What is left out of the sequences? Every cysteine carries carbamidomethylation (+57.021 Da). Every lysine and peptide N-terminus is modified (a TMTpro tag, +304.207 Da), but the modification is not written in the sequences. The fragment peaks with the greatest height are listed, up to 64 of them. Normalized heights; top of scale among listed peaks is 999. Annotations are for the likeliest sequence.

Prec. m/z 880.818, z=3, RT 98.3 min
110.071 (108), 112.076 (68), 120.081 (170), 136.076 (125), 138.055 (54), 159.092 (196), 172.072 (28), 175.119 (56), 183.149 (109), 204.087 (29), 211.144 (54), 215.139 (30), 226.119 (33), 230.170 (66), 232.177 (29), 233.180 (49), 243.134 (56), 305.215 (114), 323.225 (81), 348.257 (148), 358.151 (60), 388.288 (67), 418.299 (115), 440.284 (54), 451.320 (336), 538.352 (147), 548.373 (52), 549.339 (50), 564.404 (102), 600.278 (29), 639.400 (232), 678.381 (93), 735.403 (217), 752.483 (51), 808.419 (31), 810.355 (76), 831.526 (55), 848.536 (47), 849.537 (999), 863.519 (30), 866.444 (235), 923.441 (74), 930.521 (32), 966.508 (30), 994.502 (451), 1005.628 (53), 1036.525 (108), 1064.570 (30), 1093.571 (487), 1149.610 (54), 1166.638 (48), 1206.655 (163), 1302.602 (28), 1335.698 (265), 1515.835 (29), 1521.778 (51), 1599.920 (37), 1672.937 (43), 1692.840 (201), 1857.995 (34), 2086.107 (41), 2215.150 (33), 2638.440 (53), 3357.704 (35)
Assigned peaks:
451.320  y(1)+
538.352  y(2)+
639.400  y(3)+
752.483  y(4)+
849.537  y(5)+
1005.628  y(7)+
418.299  b(1)+
549.339  b(2)+
678.381  b(3)+
735.403  b(4)+
866.444  b(5)+
994.502  b(6)+
1093.571  b(7)+
1206.655  b(8)+
1335.698  b(9)+
1521.778  b(10)+
1692.840  b(12)+
831.526  y(5)-H2O+
966.508  a(6)+
172.072  internal NG
183.149  internal PL-CO
211.144  internal PL
215.139  internal LT
243.134  internal LE
358.151  internal WNG
159.092  imm. W
305.215  whole tag
Putative peptide: LMEGMQVLEWNGVPLTSK, almost certain
Modified residues: only the fixed ones
Matched intensity: 69%
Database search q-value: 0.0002
Protein: Protein piccolo (Pclo, Q9JKS6)
Residues: 4495-4512
Taxon: Rattus norvegicus
Measured neutral mass: 2639.432 Da

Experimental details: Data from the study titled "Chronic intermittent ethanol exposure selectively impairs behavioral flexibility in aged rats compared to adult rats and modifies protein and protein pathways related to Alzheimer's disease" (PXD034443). Organism of origin: Rattus norvegicus. Protease used: trypsin. Acquisition was done on Q Exactive HF.